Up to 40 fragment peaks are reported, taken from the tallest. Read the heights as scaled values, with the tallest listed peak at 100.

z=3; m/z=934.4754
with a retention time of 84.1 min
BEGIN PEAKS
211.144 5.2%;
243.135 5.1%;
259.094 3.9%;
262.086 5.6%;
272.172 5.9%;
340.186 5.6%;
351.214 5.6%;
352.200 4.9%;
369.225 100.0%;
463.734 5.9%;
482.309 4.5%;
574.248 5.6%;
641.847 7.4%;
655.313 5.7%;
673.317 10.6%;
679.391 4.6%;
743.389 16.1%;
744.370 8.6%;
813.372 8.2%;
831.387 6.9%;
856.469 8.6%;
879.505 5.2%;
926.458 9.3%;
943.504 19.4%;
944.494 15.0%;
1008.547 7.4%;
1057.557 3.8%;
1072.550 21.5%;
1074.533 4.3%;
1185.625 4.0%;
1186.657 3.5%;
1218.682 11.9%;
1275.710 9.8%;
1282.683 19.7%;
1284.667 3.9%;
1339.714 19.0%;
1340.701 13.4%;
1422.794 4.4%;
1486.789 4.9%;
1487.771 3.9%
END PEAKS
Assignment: TTQQDVASLLEEFGPIESINM(+15.99)IPPR
Match probability: 0.99
Calculated monoisotopic mass: 2800.3953 Da
Precursor mass error: +3.2 ppm
Share of listed intensity explained: 85%
Cleavages seen: 15 of 24
Protein's organism: Homo sapiens
Order not shown by the fragments: T1-D5, A7-S8, N20-M21, P24-R25
Ion assignments: int PI (211.144), int LE (243.135), int EE (259.094), int NM(+15.99) (262.086), y2 (272.172), int PIE (340.186), y3-H2O (351.214), y3-NH3 (352.200), y3 (369.225), y4 (482.309), b5 (574.248), y11(2+) (641.847), b6-H2O (655.313), b6 (673.317), y6-CH4SO (679.391), y6 (743.389), b8-H2O (813.372), b8 (831.387), y7 (856.469), y8-CH4SO (879.505), b9-H2O (926.458), y8 (943.504), y9-CH4SO (1008.547), b10 (1057.557), y9 (1072.550), y10 (1185.625), y11-CH4SO (1218.682), y12-CH4SO (1275.710), y11 (1282.683), y12 (1339.714), y13 (1486.789)

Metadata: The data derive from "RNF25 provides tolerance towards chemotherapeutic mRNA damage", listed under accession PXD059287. Organism: Homo sapiens. Conditions of this sample: strain: HAP1; material: cells; dose: 5 µM; time: 4 hours; extract: diGly (ubiquitin remnant) peptide enrichment. Peptides were generated by digestion with trypsin. The fragmentation method was HCD, and the measurements were made on Q Exactive Plus.